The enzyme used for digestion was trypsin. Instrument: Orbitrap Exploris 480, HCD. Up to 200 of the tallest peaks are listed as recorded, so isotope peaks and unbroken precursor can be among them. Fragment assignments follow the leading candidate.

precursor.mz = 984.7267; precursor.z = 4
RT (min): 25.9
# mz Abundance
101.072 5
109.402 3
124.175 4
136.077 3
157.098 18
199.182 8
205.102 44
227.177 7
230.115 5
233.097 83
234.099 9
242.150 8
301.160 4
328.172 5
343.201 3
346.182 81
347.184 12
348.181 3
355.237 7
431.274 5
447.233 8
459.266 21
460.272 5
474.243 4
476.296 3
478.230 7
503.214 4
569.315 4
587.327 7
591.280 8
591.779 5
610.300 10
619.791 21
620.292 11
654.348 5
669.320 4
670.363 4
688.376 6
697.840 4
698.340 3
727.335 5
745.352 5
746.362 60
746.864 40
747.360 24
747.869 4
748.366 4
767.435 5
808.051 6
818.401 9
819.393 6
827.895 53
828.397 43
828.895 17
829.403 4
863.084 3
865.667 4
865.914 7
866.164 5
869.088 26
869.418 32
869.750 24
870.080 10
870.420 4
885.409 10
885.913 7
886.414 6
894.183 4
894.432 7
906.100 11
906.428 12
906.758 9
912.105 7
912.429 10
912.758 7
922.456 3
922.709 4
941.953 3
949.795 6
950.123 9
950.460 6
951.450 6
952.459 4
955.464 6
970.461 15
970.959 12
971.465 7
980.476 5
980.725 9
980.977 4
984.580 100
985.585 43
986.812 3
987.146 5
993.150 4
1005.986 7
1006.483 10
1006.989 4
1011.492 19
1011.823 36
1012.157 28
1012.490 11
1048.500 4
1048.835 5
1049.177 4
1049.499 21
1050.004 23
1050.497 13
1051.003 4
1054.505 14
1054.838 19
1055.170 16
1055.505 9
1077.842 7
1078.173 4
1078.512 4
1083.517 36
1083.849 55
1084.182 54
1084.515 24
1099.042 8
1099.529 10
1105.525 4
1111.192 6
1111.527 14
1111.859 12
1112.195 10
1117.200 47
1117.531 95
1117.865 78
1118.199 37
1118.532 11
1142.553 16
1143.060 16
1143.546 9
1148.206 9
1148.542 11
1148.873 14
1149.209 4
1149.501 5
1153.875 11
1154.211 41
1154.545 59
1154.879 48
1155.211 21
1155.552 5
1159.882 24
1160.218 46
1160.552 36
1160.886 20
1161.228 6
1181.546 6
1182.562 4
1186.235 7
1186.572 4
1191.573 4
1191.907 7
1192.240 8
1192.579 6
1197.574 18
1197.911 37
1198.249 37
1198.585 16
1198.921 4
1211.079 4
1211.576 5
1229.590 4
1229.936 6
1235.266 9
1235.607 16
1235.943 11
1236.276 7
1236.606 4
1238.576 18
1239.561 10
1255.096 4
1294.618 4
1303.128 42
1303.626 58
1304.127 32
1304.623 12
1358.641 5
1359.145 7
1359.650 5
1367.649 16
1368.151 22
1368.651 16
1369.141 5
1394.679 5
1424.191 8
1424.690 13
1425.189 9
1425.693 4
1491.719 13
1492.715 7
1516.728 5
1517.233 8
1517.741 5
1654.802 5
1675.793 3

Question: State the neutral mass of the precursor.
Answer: 3934.878 Da = 4 × (m/z − 1.00728).

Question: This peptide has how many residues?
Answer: The peptide is 38 residues long.

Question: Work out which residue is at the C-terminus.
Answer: The residue is arginine (R).

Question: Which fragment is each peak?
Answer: y5 447.233, y6 610.300, y8 818.401, y9 955.464, y9++ 478.230, y11 1181.546, y11++ 591.280, y12 1238.576, y12++ 619.791, y13++ 669.320, y14 1394.679, y14++ 697.840, y15 1491.719, y15++ 746.362, y16 1654.802, y16++ 827.895, y17++ 885.409, y18++ 941.953, y19++ 970.461, y20++ 1005.986, y21++ 1049.499, y22++ 1099.042, y23++ 1142.553, y24++ 1211.079, y26++ 1303.128, y26+++ 869.088, y27++ 1367.649, y27+++ 912.105, y28++ 1424.191, y28+++ 949.795, y30++ 1516.728, y30+++ 1011.492, y31+++ 1054.505, y32+++ 1083.517, y33+++ 1117.200, y34+++ 1159.882, y35+++ 1197.574, y36+++ 1235.266, b2 233.097, b3 346.182, b4 459.266, b5 587.327, b6 688.376, y3-H2O 301.160, y16-NH3++ 819.393, y26-NH3++ 1294.618, y27-H2O++ 1358.641, b3-H2O 328.172, b5-H2O 569.315, b6-H2O 670.363, a2 205.102, a4 431.274, precursor-NH3++++ 980.476, int. GV 157.098, int. LL-CO 199.182, int. LL 227.177, int. QT 230.115, int. LQ 242.150, int. LQT 343.201, int. LLQ 355.237, imm(Q) 101.072, imm(Y) 136.077, b2 M+1 234.099, b3 M+1 347.184, b4 M+1 460.272, y11++ M+1 591.779, y12++ M+1 620.292, y14++ M+1 698.340, y15++ M+1 746.864, y15++ M+2 747.360, y16++ M+1 828.397, y16++ M+2 828.895, y16++ M+3 829.403, y26+++ M+1 869.418, y26+++ M+2 869.750, y26+++ M+3 870.080, y17++ M+1 885.913, y17++ M+2 886.414, y28+++ M+1 950.123, y28+++ M+2 950.460, y19++ M+1 970.959, y19++ M+2 971.465, precursor-NH3++++ M+1 980.725, precursor-NH3++++ M+2 980.977, y20++ M+1 1006.483, y20++ M+2 1006.989, y30+++ M+1 1011.823, y30+++ M+2 1012.157, y30+++ M+3 1012.490, y21++ M+1 1050.004, y21++ M+2 1050.497, y21++ M+3 1051.003, y31+++ M+1 1054.838, y31+++ M+2 1055.170, y31+++ M+3 1055.505, y32+++ M+1 1083.849, y32+++ M+2 1084.182, y32+++ M+3 1084.515, y33+++ M+1 1117.531, y33+++ M+2 1117.865, y33+++ M+3 1118.199, y23++ M+1 1143.060, y34+++ M+1 1160.218, y34+++ M+2 1160.552, y34+++ M+3 1160.886, y35+++ M+1 1197.911, y35+++ M+2 1198.249, y35+++ M+3 1198.585, y24++ M+1 1211.576, y36+++ M+1 1235.607, y36+++ M+2 1235.943, y36+++ M+3 1236.276, y26++ M+1 1303.626, y26++ M+2 1304.127, y26++ M+3 1304.623, y27-H2O++ M+1 1359.145, y27-H2O++ M+2 1359.650, y27++ M+1 1368.151, y27++ M+2 1368.651, y27++ M+3 1369.141, y28++ M+1 1424.690, y28++ M+2 1425.189, y28++ M+3 1425.693, y15 M+1 1492.715, y30++ M+1 1517.233, y30++ M+2 1517.741

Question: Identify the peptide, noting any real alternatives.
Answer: TMLLQTSEGQIEPSHSVSAGLDYPGVGPEHAHYGASGR (99%)

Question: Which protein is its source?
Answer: Tryptophan synthase beta chain (trpB, A0A4P6HQK3, Solidesulfovibrio carbinolicus), residues 284 to 321.